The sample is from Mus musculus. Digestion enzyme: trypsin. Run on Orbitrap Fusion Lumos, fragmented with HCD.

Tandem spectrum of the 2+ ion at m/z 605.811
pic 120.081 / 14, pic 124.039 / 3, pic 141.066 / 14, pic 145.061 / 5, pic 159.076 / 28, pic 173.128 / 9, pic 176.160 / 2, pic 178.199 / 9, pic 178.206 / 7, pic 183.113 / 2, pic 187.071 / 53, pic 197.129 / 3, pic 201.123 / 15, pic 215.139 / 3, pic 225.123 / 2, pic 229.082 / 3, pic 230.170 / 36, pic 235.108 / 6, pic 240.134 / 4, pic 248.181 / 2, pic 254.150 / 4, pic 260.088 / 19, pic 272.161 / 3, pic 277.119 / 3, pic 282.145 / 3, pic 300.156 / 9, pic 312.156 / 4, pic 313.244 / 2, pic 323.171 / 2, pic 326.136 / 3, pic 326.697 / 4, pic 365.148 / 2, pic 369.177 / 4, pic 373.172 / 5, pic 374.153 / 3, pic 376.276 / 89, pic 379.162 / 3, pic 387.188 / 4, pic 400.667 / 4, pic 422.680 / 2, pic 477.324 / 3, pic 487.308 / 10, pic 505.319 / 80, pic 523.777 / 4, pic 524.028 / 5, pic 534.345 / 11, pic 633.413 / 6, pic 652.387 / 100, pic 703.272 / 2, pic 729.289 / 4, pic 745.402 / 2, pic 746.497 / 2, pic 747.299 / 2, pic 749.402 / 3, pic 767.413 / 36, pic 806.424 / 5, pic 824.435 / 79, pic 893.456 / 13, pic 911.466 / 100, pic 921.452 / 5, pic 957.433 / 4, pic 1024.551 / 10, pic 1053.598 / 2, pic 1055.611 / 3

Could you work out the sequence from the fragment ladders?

Neutral mass 1209.607 Da (precursor m/z 605.811, 2+).

y series read C-terminus first; origin at water plus a proton (19.018):
y1 376.276: +357.258 = K(+229.16)
y2 505.319: +129.043 = E
y3 652.387: +147.068 = F
y4 767.413: +115.026 = D
y5 824.435: +57.022 = G
y6 911.466: +87.031 = S
y7 1024.551: +113.085 = L/I
From: last y ion; to: whole peptide (MH+); difference: 186.06 = a gap (could be W, or A + D, or E + G, in either order)

Stepping through the b ions from the N-terminus, beginning from a proton (1.007):
b? 187.071: +186.064 = a gap (could be W, or A + D, or E + G, in either order)
b? 300.156: +113.085 = L/I
b? 387.188: +87.032 = S

Together the steps give {186.064}LSGDFEK[TMT6plex], with each open stretch written as its mass. Leu and Ile weigh the same, so both are written L.

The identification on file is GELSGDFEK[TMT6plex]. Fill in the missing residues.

The gap of 186.064 is GE, calculated 186.064.
Whole peptide: calculated 1209.608 Da, measured 1209.607.

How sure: very strong
Labelled peaks:
ion	m/z
y1	376.276
y2	505.319
y3	652.387
y4	767.413
y5	824.435
y6	911.466
y7	1024.551
b2	187.071
b3	300.156
b4	387.188
y2-H2O	487.308
y4-H2O	749.402
y5-H2O	806.424
y6-H2O	893.456
b3-H2O	282.145
b4-H2O	369.177
a2	159.076
a3	272.161
internal SG	145.061
internal LS-CO	173.128
internal LS-H2O	183.113
internal LS	201.123
internal SGD	260.088
internal FE	277.119
internal LSGD	373.172
Imm-F	120.081
cleaved tag	230.170